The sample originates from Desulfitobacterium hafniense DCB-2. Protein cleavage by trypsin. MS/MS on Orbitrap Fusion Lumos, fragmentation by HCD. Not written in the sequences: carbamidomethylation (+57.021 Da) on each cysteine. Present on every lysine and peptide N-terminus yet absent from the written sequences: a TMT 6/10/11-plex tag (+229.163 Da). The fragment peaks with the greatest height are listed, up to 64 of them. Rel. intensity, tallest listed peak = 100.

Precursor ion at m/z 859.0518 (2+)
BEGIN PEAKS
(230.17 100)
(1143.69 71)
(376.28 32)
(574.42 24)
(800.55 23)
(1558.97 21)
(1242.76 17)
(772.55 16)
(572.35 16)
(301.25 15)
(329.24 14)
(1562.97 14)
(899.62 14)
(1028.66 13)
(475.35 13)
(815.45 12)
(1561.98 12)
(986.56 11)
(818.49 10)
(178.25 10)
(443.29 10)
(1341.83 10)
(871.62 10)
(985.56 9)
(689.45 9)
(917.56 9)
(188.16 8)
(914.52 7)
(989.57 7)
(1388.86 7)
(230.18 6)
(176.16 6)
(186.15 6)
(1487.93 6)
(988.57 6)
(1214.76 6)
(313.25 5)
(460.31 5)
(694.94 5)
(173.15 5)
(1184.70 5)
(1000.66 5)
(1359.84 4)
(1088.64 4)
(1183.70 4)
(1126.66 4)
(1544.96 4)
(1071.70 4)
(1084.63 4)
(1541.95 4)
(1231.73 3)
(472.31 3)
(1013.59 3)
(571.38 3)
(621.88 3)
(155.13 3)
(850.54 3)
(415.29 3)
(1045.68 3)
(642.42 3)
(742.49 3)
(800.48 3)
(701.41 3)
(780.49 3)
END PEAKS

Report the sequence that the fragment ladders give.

The neutral mass of the precursor (m/z 859.0518, 2+) is 1716.089 Da.

Start at 19.018 (water plus a proton) and follow the y series from the C-terminus:
y1 376.28: +357.26 = K(+229.16)
y2 475.35: +99.07 = V
y3 574.42: +99.07 = V
y4 689.45: +115.03 = D
y5 818.49: +129.04 = E
y6 917.56: +99.07 = V
y8 1388.86: +471.30 = a gap consistent with K(+229.16) + N
Remainder from the last y ion to MH+: 328.24 = V with the terminal +229.16

b series, N-terminal residue first, counted from a proton (1.007):
b1 329.24: +328.23 = V with the terminal +229.16
b2 443.29: +114.05 = N
b3 800.55: +357.26 = K(+229.16)
b4 899.62: +99.07 = V
b5 1028.66: +129.04 = E
b6 1143.69: +115.03 = D
b7 1242.76: +99.07 = V
b8 1341.83: +99.07 = V
MH+ minus water minus the last b ion: 357.26 = K(+229.16)

Record: peptide VNKVEDVVK, matched; mass 1716.075 Da, calculated.

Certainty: 0.99
Peaks accounted for:
376.28  y(1)
475.35  y(2)
574.42  y(3)
689.45  y(4)
818.49  y(5)
917.56  y(6)
1388.86  y(8)
694.94  y(8)^2+
329.24  b(1)
443.29  b(2)
800.55  b(3)
899.62  b(4)
1028.66  b(5)
1143.69  b(6)
572.35  b(6)^2+
1242.76  b(7)
621.88  b(7)^2+
1341.83  b(8)
800.48  y(5)-H2O
1126.66  b(6)-NH3
301.25  a(1)
415.29  a(2)
772.55  a(3)
871.62  a(4)
1000.66  a(5)
1214.76  a(7)
850.54  parent-NH3^2+
472.31  int NK
571.38  int NKV
701.41  int KVED
230.17  intact tag